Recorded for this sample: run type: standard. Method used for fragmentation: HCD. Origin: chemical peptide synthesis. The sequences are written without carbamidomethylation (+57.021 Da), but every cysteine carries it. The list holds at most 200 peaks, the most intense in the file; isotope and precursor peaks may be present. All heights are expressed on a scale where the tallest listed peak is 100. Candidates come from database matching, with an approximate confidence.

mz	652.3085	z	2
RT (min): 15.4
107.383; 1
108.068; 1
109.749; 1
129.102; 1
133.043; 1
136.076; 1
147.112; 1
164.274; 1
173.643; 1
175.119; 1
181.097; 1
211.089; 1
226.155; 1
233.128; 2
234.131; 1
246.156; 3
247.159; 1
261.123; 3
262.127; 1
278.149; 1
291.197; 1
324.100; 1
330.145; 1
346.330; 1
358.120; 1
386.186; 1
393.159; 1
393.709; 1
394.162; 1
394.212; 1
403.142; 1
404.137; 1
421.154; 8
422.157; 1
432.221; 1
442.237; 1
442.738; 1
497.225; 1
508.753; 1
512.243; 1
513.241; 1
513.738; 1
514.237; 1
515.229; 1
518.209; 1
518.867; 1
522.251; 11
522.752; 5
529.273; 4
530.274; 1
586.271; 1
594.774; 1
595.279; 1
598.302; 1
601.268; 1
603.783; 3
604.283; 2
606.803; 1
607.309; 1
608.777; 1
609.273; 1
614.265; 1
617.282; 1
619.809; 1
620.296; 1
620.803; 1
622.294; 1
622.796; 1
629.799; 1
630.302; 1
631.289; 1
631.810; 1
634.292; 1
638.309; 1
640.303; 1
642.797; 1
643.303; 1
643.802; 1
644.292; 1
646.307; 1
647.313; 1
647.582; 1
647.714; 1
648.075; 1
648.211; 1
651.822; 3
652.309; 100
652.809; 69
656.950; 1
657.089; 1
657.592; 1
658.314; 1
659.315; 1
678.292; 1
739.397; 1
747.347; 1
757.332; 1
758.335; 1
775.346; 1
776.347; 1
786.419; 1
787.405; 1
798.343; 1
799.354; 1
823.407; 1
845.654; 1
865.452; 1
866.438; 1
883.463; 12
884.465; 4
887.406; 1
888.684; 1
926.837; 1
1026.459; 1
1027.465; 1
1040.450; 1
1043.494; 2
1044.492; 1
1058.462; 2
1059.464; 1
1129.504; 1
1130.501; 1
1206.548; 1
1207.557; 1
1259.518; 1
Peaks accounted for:
175.119: y1 +R
246.156: y2 +A
432.221: y4 +GE
529.273: y5 +P
658.314: y6 +E
393.709: y7^2+ +K
883.463: y8 +P
442.237: y8^2+
1043.494: y9 +C
522.251: y9^2+
1206.548: y10 +Y
603.783: y10^2+
261.123: b2 +PY
421.154: b3 +C
518.209: b4 +P
646.307: b5 +K
775.346: b6 +E
1058.462: b9 +PGE
1129.504: b10 +A
512.243: y5-NH3
640.303: y6-H2O
865.452: y8-H2O
866.438: y8-NH3
1026.459: y9-NH3
513.241: y9-H2O^2+
513.738: y9-NH3^2+
594.774: y10-H2O^2+
403.142: b3-H2O
757.332: b6-H2O
1040.450: b9-H2O
233.128: a2
393.159: a3
747.347: a6
643.303: p-H2O^2+
643.802: p-NH3^2+
652.309: p^2+
226.155: int. PK
324.100: int. YC
386.186: int. CPK
515.229: int. CPKE
133.043: imm(C(cam))
136.076: imm(Y)
234.131: a2 13C
247.159: y2 13C
262.127: b2 13C
394.162: a3 13C
394.212: y7^2+ 13C
422.157: b3 13C
442.738: y8^2+ 13C
514.237: y9-NH3^2+ 13C
522.752: y9^2+ 13C
530.274: y5 13C
595.279: y10-H2O^2+ 13C
604.283: y10^2+ 13C
647.313: b5 13C
652.809: p^2+ 13C
659.315: y6 13C
758.335: b6-H2O 13C
776.347: b6 13C
884.465: y8 13C
1027.465: y9-NH3 13C
1044.492: y9 13C
1059.464: b9 13C
1130.501: b10 13C
1207.557: y10 13C
Putative IDs:
1. PYCPKEPGEAR - 0.99
Elemental formula: C56H86N16O18S | Calculated mass: 1302.6027 Da | Share of listed intensity explained: 96% | Order not fixed by the main ion series: G8-E9